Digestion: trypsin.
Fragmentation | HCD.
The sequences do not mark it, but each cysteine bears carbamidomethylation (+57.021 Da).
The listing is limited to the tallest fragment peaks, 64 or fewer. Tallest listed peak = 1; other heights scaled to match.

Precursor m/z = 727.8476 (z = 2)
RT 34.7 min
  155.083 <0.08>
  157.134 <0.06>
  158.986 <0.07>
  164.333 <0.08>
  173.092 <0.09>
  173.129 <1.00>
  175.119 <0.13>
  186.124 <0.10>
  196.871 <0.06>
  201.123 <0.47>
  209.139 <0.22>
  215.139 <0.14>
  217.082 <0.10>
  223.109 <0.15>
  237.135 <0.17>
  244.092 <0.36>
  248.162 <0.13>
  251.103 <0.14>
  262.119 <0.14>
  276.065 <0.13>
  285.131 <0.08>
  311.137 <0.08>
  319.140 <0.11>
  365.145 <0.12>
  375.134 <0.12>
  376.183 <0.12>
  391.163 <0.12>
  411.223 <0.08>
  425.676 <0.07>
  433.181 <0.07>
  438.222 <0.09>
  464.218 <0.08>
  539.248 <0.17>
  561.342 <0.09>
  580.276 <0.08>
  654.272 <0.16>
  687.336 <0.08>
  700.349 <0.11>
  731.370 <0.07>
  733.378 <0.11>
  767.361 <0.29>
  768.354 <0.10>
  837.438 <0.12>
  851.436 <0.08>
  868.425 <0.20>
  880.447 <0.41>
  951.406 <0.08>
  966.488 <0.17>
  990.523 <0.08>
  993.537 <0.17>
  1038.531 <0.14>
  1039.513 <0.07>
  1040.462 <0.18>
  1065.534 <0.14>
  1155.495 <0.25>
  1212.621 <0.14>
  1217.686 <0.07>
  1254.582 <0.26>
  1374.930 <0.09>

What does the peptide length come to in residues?
Its length is 12 residues.

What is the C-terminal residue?
It is lysine (K).

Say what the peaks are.
376.183 y(3)
539.248 y(4)
654.272 y(5)
767.361 y(6)
880.447 y(7)
1040.462 y(8)
1155.495 y(9)
1254.582 y(10)
201.123 b(2)
173.129 a(2)
375.134 internal-VDC

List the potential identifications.
  SIVDCILDYNDK (99%)

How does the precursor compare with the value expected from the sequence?
Computed m/z 727.8452, giving +3.3 ppm error.

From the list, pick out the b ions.
b2.

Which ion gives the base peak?
m/z 173.129: a(2), the first 2 residues (SI), charge 1+, minus CO.